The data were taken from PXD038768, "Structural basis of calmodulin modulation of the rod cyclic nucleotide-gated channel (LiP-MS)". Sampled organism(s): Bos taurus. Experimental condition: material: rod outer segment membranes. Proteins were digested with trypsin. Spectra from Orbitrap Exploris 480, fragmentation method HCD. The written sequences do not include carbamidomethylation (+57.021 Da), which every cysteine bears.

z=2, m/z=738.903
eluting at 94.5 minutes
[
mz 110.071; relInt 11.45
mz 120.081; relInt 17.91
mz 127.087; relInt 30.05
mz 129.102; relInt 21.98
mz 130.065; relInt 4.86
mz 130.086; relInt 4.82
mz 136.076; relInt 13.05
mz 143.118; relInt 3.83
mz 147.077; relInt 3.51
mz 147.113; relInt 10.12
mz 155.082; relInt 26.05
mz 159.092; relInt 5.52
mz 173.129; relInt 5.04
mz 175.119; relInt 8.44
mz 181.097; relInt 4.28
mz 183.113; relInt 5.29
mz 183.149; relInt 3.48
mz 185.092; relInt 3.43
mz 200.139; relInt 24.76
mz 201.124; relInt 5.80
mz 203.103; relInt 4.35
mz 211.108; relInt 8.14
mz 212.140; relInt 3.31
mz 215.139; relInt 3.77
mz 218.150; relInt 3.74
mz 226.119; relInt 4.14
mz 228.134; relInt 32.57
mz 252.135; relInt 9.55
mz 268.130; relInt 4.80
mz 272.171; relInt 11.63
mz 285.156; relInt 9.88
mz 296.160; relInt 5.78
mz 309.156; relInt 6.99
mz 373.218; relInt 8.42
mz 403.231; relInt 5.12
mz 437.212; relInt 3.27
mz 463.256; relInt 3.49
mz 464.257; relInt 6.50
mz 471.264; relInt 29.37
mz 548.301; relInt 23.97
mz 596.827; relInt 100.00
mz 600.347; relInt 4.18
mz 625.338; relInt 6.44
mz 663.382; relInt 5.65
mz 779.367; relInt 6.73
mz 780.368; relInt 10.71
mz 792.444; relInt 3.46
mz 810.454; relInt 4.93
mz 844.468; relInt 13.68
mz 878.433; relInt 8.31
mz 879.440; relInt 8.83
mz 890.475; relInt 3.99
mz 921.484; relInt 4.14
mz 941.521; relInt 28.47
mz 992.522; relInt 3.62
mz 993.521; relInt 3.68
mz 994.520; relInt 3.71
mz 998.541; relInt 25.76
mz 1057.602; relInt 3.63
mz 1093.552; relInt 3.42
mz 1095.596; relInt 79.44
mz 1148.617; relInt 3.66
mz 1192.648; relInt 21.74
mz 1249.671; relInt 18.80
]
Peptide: NLGPPGPPFNITPR - 0.99
Modifications: none
Formula: C68H105N19O18
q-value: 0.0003
Protein: Myoferlin (MYOF, F1N3I4)
Residues: 1754-1767
Protein's organism: Bos taurus
Measured neutral mass: 1475.791 Da
Fragment ions:
120.081: immonium F
127.087: internal-GP-28
155.082: internal-GP
175.119: y(1)
200.139: a(2)
211.108: b(2)-17
215.139: internal-IT
228.134: b(2)
252.135: internal-GPP
268.130: b(3)-17
272.171: y(2)
285.156: b(3)
309.156: internal-GPPG
373.218: y(3)
471.264: y(8)(2+)
548.301: y(10)(2+)
596.827: y(11)(2+)
600.347: y(5)
625.338: y(12)(2+)
844.468: y(7)
941.521: y(8)
998.541: y(9)
1095.596: y(10)
1192.648: y(11)
1249.671: y(12)